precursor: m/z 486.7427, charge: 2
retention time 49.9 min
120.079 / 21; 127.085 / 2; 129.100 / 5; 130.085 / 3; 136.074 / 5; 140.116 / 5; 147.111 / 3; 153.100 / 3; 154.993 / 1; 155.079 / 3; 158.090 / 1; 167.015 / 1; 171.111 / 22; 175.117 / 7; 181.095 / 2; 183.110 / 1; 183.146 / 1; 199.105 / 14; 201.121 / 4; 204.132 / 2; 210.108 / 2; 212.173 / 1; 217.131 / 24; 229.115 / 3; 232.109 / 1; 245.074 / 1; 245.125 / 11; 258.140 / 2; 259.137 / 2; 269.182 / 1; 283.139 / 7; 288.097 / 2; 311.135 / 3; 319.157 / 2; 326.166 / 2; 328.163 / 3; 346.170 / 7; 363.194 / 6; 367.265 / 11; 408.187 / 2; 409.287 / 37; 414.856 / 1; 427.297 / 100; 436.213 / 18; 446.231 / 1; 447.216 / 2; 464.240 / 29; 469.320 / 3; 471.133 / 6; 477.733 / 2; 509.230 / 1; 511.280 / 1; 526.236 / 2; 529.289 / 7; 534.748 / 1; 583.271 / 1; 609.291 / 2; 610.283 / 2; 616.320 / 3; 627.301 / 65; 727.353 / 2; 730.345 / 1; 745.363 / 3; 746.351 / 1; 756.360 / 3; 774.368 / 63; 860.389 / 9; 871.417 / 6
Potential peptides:
1. TPFYTSTR: near certain
PTMs: none | Formula: C44H65N11O14 | Calculated monoisotopic mass: 971.4712 Da | Mass error: -0.4 ppm | Backbone bonds with an ion: 6 of 7 | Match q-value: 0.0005 | Order not fixed by the main ion series: S6-T7
Annotation:
175.117 y1 +R
363.194 y3 +ST
464.240 y4 +T
627.301 y5 +Y
774.368 y6 +F
871.417 y7 +P
436.213 y7++
199.105 b2 +TP
346.170 b3 +F
509.230 b4 +Y
610.283 b5 +T
158.090 y1-NH3
259.137 y2-NH3
446.231 y4-H2O
447.216 y4-NH3
609.291 y5-H2O
756.360 y6-H2O
181.095 b2-H2O
328.163 b3-H2O
171.111 a2
477.733 prec-H2O++
217.131 int. PF-CO
245.125 int. PF
283.139 int. FY-CO
311.135 int. FY
408.187 int. PFY
120.079 imm. F
136.074 imm. Y
Apparently also in the isolation window: IDESPLDGK (2+, m/z 487.24): y1 147.111, y2 204.132, b2 229.115, y3 319.157, y5 529.289, y6 616.320, y7 745.363, y8 860.389

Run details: Recorded for this sample: organism: Nicotiana benthamiana. The digest was prepared with trypsin. The peptide ions were fragmented by HCD; the mass spectrometer was Orbitrap Exploris 480.